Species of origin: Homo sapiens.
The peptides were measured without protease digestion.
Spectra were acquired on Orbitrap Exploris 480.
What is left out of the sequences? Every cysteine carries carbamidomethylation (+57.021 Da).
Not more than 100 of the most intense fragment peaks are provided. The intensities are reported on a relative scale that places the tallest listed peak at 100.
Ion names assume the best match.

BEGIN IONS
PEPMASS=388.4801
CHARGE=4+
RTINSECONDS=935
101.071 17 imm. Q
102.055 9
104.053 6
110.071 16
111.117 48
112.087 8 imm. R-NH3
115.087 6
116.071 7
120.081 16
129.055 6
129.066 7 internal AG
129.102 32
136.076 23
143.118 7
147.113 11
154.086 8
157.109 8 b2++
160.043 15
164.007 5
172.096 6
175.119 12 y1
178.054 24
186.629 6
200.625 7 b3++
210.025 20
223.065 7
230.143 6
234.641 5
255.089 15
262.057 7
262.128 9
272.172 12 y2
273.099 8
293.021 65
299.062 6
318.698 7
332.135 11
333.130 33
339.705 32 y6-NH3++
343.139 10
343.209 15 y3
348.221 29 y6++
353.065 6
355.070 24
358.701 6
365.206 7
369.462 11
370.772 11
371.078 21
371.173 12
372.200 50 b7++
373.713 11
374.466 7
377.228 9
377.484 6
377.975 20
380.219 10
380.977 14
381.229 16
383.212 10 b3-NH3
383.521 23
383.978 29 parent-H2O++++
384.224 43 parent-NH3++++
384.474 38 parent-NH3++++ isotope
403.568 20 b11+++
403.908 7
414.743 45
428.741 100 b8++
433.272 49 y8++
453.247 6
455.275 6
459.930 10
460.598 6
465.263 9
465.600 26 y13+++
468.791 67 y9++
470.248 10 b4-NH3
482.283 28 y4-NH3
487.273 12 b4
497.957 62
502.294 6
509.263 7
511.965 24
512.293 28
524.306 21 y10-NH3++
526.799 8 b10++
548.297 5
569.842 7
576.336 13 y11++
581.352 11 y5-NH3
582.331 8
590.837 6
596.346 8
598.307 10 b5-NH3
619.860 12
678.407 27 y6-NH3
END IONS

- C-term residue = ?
  Arginine (R)

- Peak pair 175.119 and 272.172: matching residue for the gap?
  With a residue mass of 97.053, proline (P) matches the gap of 97.053.

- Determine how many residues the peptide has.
  Residues: 14.

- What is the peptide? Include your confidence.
  RRSSQAGIPVRAPR 99%

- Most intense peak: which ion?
  For m/z 428.741, the assignment is b8++: the first 8 residues (RRSSQAGI), charge 2+.